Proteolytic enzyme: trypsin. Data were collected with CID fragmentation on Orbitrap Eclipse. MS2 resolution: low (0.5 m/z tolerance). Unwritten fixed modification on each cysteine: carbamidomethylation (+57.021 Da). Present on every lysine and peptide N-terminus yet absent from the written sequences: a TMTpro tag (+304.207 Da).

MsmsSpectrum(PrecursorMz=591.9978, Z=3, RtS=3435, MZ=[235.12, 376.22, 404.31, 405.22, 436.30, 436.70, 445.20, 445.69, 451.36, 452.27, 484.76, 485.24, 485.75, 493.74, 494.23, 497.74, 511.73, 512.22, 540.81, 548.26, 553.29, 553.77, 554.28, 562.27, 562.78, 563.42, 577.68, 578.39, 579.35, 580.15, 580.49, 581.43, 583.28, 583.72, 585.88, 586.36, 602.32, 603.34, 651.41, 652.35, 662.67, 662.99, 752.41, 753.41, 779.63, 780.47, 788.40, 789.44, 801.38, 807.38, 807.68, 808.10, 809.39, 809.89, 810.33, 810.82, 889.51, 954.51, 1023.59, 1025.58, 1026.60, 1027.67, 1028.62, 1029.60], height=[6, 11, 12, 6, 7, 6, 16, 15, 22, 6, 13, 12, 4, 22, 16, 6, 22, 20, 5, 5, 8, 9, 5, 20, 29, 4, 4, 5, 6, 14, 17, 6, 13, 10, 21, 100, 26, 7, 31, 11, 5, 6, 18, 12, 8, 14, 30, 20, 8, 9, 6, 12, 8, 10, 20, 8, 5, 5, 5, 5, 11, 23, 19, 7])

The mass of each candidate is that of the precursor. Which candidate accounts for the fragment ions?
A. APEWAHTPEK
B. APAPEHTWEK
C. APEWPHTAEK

(C)

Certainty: high, 99%
Identified fragments: 586.36 is precursor-H2O³⁺; 651.41 is y3; 788.40 is b4; 562.78 is b7²⁺; 602.32 is b3; 511.73 is b6²⁺; 493.74 is y6²⁺; 451.36 is y1; 789.44 is b4 isotope; 752.41 is y4; 580.49 is y2; 445.69 is y5²⁺; 753.41 is y4 isotope; 376.22 is b1; 652.35 is y3 isotope; 553.29 is b7-H2O²⁺; 436.30 is y5-H2O²⁺; 603.34 is b3 isotope; 452.27 is y1 isotope; 581.43 is y2 isotope; 889.51 is y5